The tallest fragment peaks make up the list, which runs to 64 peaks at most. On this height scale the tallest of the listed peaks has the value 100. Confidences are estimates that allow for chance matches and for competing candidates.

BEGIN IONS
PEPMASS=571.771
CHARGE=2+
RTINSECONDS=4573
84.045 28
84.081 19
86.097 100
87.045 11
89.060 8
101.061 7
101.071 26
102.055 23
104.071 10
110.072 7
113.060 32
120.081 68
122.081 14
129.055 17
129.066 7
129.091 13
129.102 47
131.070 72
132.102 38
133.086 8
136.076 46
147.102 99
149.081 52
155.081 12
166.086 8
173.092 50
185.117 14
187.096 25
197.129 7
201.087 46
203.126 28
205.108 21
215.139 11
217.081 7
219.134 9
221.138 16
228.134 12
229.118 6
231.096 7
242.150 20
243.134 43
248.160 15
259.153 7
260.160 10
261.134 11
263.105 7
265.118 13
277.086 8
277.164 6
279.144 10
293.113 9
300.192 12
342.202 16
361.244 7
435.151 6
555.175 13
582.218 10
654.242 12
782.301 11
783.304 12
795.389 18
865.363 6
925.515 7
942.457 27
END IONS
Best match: AEFGDFDIKT - probable
Modified residues: none; Elemental formula: C52H75N11O18; Calculated mass: 1141.5292 Da; Share of listed intensity explained: 32%; Backbone bonds with an ion: 4 of 9; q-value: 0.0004; Observed mass: 1141.527 Da; Residues whose order the peaks leave open: A1-E2, G4-D7, K9-T10
Peak identities: immonium E-H2O at 84.045, immonium K-NH3 at 84.081, immonium L/I at 86.097, y1-H2O at 102.055, immonium F at 120.081, a2 at 173.092, b2 at 201.087, y2 at 248.160, y3 at 361.244, int GDFD at 435.151, b7 at 782.301, b7 M+1 at 783.304, y7 at 795.389, y8 at 942.457

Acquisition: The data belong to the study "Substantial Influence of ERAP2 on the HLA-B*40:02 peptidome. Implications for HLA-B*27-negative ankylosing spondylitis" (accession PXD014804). Organism of origin: Homo sapiens. Sample conditions: strain: HMy2.C1R transfected with HLA-B*40:02; material: B lymphoblastoid cells; extract: HLA class I-bound peptides (W6/32 immunoaffinity, acid elution). A protease was not used on the sample before the peptides were measured. Fragmentation by HCD; spectra measured on Q Exactive.